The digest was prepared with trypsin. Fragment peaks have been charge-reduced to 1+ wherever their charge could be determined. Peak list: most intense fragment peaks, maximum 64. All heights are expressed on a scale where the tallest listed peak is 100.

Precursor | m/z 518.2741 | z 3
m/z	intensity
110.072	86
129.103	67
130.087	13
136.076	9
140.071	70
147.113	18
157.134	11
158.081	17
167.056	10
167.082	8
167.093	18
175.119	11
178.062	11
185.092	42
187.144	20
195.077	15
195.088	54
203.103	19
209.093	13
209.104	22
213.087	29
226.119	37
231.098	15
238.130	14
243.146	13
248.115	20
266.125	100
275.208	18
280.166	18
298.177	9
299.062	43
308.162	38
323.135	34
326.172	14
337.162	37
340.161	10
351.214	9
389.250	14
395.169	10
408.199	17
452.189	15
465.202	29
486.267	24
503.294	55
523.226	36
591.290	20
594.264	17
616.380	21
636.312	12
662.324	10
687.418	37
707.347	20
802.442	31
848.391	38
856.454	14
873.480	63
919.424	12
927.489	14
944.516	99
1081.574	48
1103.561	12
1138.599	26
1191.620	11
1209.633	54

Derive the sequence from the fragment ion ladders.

For precursor m/z 518.2741 and charge 3+: neutral mass 1551.800 Da.

y ions: C-terminus first, starting mass water plus a proton (19.018):
y1 147.113: +128.095 = K
y2 275.208: +128.095 = K
y3 389.250: +114.042 = N
y4 503.294: +114.044 = N
y5 616.380: +113.086 = L/I
y6 687.418: +71.038 = A
y7 802.442: +115.024 = D
y8 873.480: +71.038 = A
y9 944.516: +71.036 = A
y10 1081.574: +137.058 = H
y11 1138.599: +57.025 = G
y12 1209.633: +71.034 = A
What remains between the final y ion and the whole peptide (MH+)? 343.17 = a gap that this step does not resolve

What the steps support is [343.17 Da]AGHAADALNNKK; they leave the rest open. Each L may be isoleucine.

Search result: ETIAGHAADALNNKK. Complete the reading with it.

- ETI: calculated 343.174, observed 343.17
Peptide mass: 1551.801 Da (calculated).

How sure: 99%
Annotated peaks:
110.072 → immonium H
129.103 → y1-H2O
130.087 → y1-NH3
147.113 → y1
167.093 → internal GH-CO
195.088 → internal GH
203.103 → a2
209.104 → internal HA
213.087 → b2-H2O
231.098 → b2
243.146 → internal NK
266.125 → internal AGH
275.208 → y2
326.172 → b3-H2O
337.162 → internal AGHA
389.250 → y3
395.169 → internal HAAD
486.267 → y4-NH3
503.294 → y4
591.290 → b6-H2O
616.380 → y5
662.324 → b7-H2O
687.418 → y6
802.442 → y7
848.391 → b9-H2O
856.454 → y8-NH3
873.480 → y8
919.424 → b10-H2O
927.489 → y9-NH3
944.516 → y9
1081.574 → y10
1138.599 → y11
1191.620 → y12-H2O
1209.633 → y12